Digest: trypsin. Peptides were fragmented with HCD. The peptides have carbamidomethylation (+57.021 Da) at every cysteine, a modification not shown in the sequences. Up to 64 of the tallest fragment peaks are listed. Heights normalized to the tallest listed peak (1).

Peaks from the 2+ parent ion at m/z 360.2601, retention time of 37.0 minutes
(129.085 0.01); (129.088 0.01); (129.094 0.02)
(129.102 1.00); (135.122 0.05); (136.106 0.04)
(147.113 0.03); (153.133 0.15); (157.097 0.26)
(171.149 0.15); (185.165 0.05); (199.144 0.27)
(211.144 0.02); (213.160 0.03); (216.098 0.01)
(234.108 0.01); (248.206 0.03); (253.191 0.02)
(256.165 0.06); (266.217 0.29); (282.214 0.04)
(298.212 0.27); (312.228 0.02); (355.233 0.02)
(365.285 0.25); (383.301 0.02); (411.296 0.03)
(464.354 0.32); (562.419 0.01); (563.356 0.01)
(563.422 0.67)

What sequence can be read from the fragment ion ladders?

Taking the precursor at m/z 360.2601 with its charge of 2+, we get a neutral mass of 718.506 Da.

Beginning at water plus a proton (19.018), read the y ions from the C-terminus:
y1 153.133: +134.115 = K(+6.02)
y2 266.217: +113.084 = L/I
y3 365.285: +99.068 = V
y4 464.354: +99.069 = V
y5 563.422: +99.068 = V
What is left from the last y ion to MH+: 156.09 = a gap, perhaps R, or G + V

Reading the b ions from the N-terminus, with a proton (1.007) as the start:
b(n) 157.097: +156.090 = a gap, perhaps R, or G + V
b(n) 256.165: +99.068 = V
b(n) 355.233: +99.068 = V
Remaining mass between the last b ion and MH+ - H2O: 346.27 = an unresolved gap

What the steps support is <156.090>VVVLK[+6.0201]; they leave the rest open. Leu and Ile weigh the same, so both are written L.

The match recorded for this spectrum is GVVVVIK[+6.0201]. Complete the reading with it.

- GV: calculated 156.090, observed 156.090
Total: 718.505 Da calculated, 718.506 Da from the precursor.

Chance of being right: 0.99
Fragment ions: {"y1 +K[+6.0201]": 153.133, "y2 +I": 266.217, "y3 +V": 365.285, "y4 +V": 464.354, "y5 +V": 563.422, "y5^2": 282.214, "b2 +GV": 157.097, "b3 +V": 256.165, "b4 +V": 355.233, "y1-H2O": 135.122, "y1-NH3": 136.106, "y2-H2O": 248.206, "a2": 129.102, "VV-CO internal": 171.149, "VI-CO internal": 185.165, "VV internal": 199.144, "VI internal": 213.160, "VVV internal": 298.212, "VVI internal": 312.228, "VVVI internal": 411.296}